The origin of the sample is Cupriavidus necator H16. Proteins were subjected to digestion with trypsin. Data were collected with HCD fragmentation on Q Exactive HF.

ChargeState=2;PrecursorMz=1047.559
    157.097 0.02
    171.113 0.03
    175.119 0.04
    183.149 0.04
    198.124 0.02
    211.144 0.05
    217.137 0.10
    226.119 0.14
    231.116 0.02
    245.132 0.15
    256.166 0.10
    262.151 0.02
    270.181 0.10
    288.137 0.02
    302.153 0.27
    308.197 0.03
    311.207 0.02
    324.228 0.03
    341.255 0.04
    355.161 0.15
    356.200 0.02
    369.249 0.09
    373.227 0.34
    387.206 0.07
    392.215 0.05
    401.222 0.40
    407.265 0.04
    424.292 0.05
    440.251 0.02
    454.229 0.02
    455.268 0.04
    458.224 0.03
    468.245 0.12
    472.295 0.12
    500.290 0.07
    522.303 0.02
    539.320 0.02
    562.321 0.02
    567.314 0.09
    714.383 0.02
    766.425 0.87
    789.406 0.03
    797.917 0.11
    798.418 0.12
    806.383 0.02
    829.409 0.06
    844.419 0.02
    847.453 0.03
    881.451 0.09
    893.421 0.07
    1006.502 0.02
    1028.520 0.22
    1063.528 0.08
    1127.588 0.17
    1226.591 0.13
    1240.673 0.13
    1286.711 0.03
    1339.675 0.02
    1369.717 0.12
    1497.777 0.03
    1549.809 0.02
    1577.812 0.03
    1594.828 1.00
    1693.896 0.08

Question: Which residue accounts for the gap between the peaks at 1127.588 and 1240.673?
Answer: Subtraction gives 113.085, which matches the residue mass of leucine or isoleucine (L/I) (113.084).

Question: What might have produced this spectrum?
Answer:
1. MLGVVPQELVFDPFFTVR 99%

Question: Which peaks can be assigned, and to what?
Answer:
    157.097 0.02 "int. GV"
    171.113 0.03 "none"
    175.119 0.04 "y1"
    183.149 0.04 "none"
    198.124 0.02 "int. PQ-CO"
    211.144 0.05 "none"
    217.137 0.10 "a2"
    226.119 0.14 "int. PQ"
    231.116 0.02 "none"
    245.132 0.15 "b2"
    256.166 0.10 "int. GVV"
    262.151 0.02 "none"
    270.181 0.10 "int. LGV"
    288.137 0.02 "none"
    302.153 0.27 "b3"
    308.197 0.03 "none"
    311.207 0.02 "none"
    324.228 0.03 "none"
    341.255 0.04 "none"
    355.161 0.15 "int. PQE"
    356.200 0.02 "none"
    369.249 0.09 "int. LGVV"
    373.227 0.34 "a4"
    387.206 0.07 "none"
    392.215 0.05 "none"
    401.222 0.40 "b4"
    407.265 0.04 "none"
    424.292 0.05 "none"
    440.251 0.02 "none"
    454.229 0.02 "int. VPQE"
    455.268 0.04 "none"
    458.224 0.03 "none"
    468.245 0.12 "int. PQEL"
    472.295 0.12 "a5"
    500.290 0.07 "b5"
    522.303 0.02 "y4"
    539.320 0.02 "none"
    562.321 0.02 "none"
    567.314 0.09 "int. PQELV"
    714.383 0.02 "int. PQELVF"
    766.425 0.87 "y6"
    789.406 0.03 "y13-NH3++"
    797.917 0.11 "y13++"
    798.418 0.12 "y13++ isotope"
    806.383 0.02 "none"
    829.409 0.06 "none"
    844.419 0.02 "none"
    847.453 0.03 "y14++"
    881.451 0.09 "y7"
    893.421 0.07 "none"
    1006.502 0.02 "none"
    1028.520 0.22 "y8"
    1063.528 0.08 "none"
    1127.588 0.17 "y9"
    1226.591 0.13 "none"
    1240.673 0.13 "y10"
    1286.711 0.03 "none"
    1339.675 0.02 "none"
    1369.717 0.12 "y11"
    1497.777 0.03 "y12"
    1549.809 0.02 "none"
    1577.812 0.03 "y13-NH3"
    1594.828 1.00 "y13"
    1693.896 0.08 "y14"
Further peaks fit a co-eluting peptide: AVEGTPFASLAEQMTGPLIYGISEDAVSSAK (3+), giving b2 171.11, y4 392.22, b5 458.22, y6 562.32, y9 893.42, y10 1006.50, y11 1063.53, y12 1226.59, y13 1339.68, y15 1549.81